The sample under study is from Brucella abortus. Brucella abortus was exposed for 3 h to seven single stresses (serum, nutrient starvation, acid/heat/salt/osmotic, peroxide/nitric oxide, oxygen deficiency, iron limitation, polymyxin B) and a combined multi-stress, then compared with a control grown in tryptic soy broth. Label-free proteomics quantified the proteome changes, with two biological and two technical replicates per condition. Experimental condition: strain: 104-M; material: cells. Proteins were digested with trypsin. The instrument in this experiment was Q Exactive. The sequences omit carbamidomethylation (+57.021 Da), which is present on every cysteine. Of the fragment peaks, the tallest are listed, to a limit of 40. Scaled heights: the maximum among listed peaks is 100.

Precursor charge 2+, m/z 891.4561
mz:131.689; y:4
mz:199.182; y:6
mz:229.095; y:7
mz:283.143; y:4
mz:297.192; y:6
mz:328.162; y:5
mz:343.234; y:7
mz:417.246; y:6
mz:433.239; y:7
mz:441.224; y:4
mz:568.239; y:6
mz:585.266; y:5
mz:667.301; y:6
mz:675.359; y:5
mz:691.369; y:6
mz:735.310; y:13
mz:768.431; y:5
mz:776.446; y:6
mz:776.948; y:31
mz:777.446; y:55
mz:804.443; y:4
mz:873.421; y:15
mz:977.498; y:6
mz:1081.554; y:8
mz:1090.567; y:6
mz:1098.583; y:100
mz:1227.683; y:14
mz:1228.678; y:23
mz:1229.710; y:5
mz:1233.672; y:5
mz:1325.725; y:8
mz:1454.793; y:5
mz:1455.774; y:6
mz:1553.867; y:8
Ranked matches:
- GGNVEGAVPGEIADVNGVK [90%]
Elemental formula: C75H124N22O28; Calculated mass: 1780.8955 Da; Explained intensity: 37%; Cleavages seen: 6 of 18; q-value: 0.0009; Protein: NAD(P) transhydrogenase subunit alpha part 1 (pntA, Q579I9); Residues: 293-311; Precursor neutral mass: 1780.898 Da; Order not shown by the fragments: G1-N3, G6-A7, P9-V15, N16-K19
Ion assignments:
mz,ion
1098.583,y11
1081.554,y11-17
1325.725,y14
229.095,b3
568.239,b7-17
667.301,b8-17
417.246,y4
328.162,b4
585.266,b7